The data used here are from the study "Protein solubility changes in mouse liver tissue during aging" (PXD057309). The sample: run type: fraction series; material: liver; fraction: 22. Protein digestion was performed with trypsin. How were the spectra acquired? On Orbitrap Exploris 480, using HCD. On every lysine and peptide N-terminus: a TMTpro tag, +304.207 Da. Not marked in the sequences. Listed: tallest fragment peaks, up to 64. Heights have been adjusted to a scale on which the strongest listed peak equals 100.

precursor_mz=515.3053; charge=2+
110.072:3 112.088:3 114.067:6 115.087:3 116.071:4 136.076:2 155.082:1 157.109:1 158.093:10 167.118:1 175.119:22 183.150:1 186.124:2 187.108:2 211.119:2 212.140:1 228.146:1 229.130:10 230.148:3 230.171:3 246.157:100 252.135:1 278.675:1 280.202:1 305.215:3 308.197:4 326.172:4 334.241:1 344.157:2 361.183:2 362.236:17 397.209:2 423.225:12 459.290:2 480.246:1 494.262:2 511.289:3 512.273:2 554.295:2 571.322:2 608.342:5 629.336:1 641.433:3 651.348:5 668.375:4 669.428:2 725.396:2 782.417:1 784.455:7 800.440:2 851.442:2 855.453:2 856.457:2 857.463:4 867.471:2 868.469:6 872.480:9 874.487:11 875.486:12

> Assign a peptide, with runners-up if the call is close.
GPPLDAR (0.99)

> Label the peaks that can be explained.
112.088: R-NH3 immonium; 157.109: y1-H2O; 158.093: y1-NH3; 175.119: y1; 228.146: y2-H2O; 229.130: y2-NH3; 246.157: y2; 305.215: intact tag; 308.197: PPL internal; 326.172: PLD internal; 334.241: a1; 344.157: y3-NH3; 361.183: y3; 362.236: b1; 397.209: PLDA internal; 423.225: PPLD internal; 459.290: b2; 494.262: PPLDA internal; 554.295: y5-NH3; 571.322: y5; 641.433: a4; 651.348: y6-NH3; 668.375: y6; 669.428: b4; 784.455: b5

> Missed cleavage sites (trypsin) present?
No, none.

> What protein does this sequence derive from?
Cleavage stimulation factor subunit 2 (Cstf2, Q8BIQ5), residues 399 to 405.

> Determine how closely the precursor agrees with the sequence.
That is an error of +2.1 ppm, since the calculated m/z is 515.3042.

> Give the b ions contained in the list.
b1, b2, b4 and b5.